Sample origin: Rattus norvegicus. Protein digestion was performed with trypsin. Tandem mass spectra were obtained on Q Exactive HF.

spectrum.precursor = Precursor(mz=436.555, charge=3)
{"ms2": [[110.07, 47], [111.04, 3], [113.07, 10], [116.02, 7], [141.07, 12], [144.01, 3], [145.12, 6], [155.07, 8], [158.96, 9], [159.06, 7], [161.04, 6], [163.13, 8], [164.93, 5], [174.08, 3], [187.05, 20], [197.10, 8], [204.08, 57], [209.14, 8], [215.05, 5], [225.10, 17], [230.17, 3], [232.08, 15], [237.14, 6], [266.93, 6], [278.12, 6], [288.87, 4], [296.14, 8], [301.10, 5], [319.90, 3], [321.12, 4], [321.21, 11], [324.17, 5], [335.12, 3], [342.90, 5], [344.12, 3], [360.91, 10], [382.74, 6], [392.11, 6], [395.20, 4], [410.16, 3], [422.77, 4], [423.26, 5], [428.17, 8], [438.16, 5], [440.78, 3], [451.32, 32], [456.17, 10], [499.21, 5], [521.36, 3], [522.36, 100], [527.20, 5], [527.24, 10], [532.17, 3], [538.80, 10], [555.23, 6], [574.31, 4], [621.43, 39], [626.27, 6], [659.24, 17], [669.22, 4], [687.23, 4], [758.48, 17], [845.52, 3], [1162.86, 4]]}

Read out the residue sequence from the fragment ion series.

The neutral mass is 1306.643 Da for the 3+ precursor at m/z 436.555.

y ladder as read from the C-terminus, with water plus a proton (19.018) as the base:
y1 451.32: +432.30 = K(+304.21)
y2 522.36: +71.04 = A
y3 621.43: +99.07 = V
y4 758.48: +137.05 = H
y5 845.52: +87.04 = S
From the final y ion to the whole peptide (MH+): 462.13 = a gap (residues unknown)

With a proton (1.007) as the starting point, the b ladder from the N-terminus reads:
b2 232.08: +231.07 = a gap consistent with A + C(+57.02)
b3 392.11: +160.03 = C(+57.02)
b? 687.23: +295.12 = a gap (residues unknown)
What remains between the final b ion and the whole peptide (MH+, less water)? 602.41 = a gap (residues unknown)

Given the precursor mass, the b ion at 392.11 and the y ion at 845.52 break bonds that are 71.03 apart: A

So far the sequence reads <gap 231.07>C[+57.0215]ASHVAK[+304.2071], with masses in place of the unread parts.

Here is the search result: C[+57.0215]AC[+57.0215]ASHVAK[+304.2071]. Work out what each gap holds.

231.07: C[+57.0215]A, 231.068 by calculation
The peptide's calculated mass is 1306.645 Da.

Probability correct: 0.99
Explained peaks: 522.36 y2+, 204.08 a2+, 110.07 immonium H, 621.43 y3+, 451.32 y1+, 758.48 y4+, 659.24 a6+, 225.10 internal-SH, 232.08 b2+, 456.17 internal-C[+57.0215]ASH, 538.80 y7++, 296.14 internal-ASH, 209.14 internal-HV-CO, 197.10 internal-SH-CO, 278.12 internal-ASH-H2O, 392.11 b3+, 237.14 internal-HV, 423.26 y5++, 324.17 internal-SHV, 395.20 internal-ASHV, 669.22 b6-H2O+, 687.23 b6+, 574.31 y8++, 335.12 b6-H2O++, 845.52 y5+, 344.12 b6++, 532.17 b5-H2O+